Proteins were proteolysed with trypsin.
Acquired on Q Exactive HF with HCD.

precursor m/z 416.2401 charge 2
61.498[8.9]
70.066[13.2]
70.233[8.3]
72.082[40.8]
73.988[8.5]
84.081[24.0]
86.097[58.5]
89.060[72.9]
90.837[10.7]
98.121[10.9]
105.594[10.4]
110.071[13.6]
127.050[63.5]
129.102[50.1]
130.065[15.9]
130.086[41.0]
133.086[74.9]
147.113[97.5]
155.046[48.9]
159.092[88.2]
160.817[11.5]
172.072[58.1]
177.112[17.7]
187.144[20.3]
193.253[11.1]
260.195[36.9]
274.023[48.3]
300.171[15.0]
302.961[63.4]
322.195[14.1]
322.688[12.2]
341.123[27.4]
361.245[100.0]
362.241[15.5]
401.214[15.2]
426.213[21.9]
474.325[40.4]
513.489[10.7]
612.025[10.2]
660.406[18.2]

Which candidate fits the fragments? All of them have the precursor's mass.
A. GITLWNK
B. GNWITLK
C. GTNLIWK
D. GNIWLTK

B = GNWITLK. Ion matches (b and y): 1 for A, 6 for B, 1 for C and 4 for D.

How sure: 99%
Fragment matches: 84.081 = immonium K-NH3, 86.097 = immonium L/I, 129.102 = y1-H2O+, 130.086 = y1-NH3+, 147.113 = y1+, 155.046 = b2-NH3+, 159.092 = immonium W, 172.072 = b2+, 260.195 = y2+, 300.171 = int WI, 322.195 = y5-NH3++, 341.123 = b3-NH3+, 361.245 = y3+, 474.325 = y4+, 660.406 = y5+